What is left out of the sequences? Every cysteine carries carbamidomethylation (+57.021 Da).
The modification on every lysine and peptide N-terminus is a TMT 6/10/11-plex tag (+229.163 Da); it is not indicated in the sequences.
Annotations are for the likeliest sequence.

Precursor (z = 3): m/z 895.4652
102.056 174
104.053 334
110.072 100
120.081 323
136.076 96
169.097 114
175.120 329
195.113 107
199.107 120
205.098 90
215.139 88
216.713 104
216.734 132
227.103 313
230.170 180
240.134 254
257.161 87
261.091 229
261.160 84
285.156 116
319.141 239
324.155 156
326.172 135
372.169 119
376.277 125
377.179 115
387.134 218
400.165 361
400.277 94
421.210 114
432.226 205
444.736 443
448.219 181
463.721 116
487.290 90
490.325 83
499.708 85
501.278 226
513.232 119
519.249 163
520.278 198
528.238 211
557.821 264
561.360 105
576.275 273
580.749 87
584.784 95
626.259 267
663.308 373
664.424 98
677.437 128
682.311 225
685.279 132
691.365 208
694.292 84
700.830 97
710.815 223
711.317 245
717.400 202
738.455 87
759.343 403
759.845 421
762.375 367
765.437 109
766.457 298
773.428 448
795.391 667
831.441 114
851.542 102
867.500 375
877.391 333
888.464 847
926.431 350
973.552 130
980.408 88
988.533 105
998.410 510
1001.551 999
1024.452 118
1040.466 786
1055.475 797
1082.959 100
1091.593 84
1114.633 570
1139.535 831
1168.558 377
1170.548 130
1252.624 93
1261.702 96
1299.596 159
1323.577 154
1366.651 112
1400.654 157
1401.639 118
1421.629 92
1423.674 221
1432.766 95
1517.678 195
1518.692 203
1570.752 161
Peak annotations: {"y1 +R": 175.120, "y3 +SD": 377.179, "y4 +A": 448.219, "y5 +A": 519.249, "y6 +G": 576.275, "y7 +S": 663.308, "y8 +V": 762.375, "y10 +YD": 1040.466, "y11 +V": 1139.535, "y12 +I": 1252.624, "y13 +N": 1366.651, "y14 +G": 1423.674, "y15 +F": 1570.752, "b2 +VA": 400.277, "b5 +STE": 717.400, "b6 +N": 831.441, "b7 +G": 888.464, "b8 +I": 1001.551, "b9 +I": 1114.633, "b10 +F": 1261.702, "b12 +GN": 1432.766, "a8": 973.552, "internal-NGI": 285.156, "internal-FGN": 319.141, "internal-IFGN": 432.226, "imm(E)": 102.056, "imm(F)": 120.081, "imm(Y)": 136.076, "whole tag": 230.170}
Top candidate: VASTENGIIFGNIVYDVSGAASDR
How sure: 99%
Runners-up: n/a
PTMs: only the fixed ones
Elemental formula: C114[13C]4H187N30[15N]O40
Monoisotopic mass: 2683.3656 Da
Precursor error: +3.0 ppm
Matched intensity: 37%
Cleavages seen: 18 of 23
Residues whose order the peaks leave open: V1-A2, S3-E5, Y15-D16, S22-D23

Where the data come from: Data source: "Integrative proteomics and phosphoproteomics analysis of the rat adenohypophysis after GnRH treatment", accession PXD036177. Sampled organism(s): Rattus norvegicus. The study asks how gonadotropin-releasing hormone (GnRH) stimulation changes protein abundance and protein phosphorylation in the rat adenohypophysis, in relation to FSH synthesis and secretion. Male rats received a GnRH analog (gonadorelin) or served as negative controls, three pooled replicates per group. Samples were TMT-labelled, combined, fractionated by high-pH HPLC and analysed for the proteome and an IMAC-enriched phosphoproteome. Sample details: material: adenohypophysis; multiplexed conditions: negative control and GnRH (gonadorelin) treated. The proteins were cleaved with trypsin. Mass spectrometer: Q Exactive HF. Fragmentation method: HCD.